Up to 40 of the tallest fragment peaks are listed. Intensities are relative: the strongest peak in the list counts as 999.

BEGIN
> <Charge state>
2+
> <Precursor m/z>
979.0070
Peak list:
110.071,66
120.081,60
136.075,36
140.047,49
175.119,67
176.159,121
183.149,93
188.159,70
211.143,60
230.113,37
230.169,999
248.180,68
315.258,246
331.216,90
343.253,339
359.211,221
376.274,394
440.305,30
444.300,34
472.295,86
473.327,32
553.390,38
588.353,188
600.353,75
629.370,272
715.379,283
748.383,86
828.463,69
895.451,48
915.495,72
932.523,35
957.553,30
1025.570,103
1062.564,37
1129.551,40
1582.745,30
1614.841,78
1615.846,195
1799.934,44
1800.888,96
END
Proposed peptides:
  (tmt)-ELQDLSFFC(cam)PDK(tmt) (confident)
Elemental formula: C83[13C]8H139N17[15N]2O26S
Intensity explained: 55%
Bond coverage: 10 of 11
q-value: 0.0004
From protein: PAT complex subunit CCDC47 (NEMVEDRAFT_v1g203929, A7RYA4)
Position in protein: 202-213
Organism: Nematostella vectensis
Observed mass: 1955.999 Da
Peak assignments: y1 = 376.274, y3 = 588.353, y4 = 748.383, y5 = 895.451, y7 = 1129.551, b1 = 359.211, b2 = 472.295, b3 = 600.353, b4 = 715.379, b5 = 828.463, b6 = 915.495, b7 = 1062.564, a1 = 331.216, a2 = 444.300, imm. F = 120.081, whole tag = 230.169

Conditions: This sample is of Nematostella vectensis origin. Protein cleavage by trypsin. Instrument used: Q Exactive.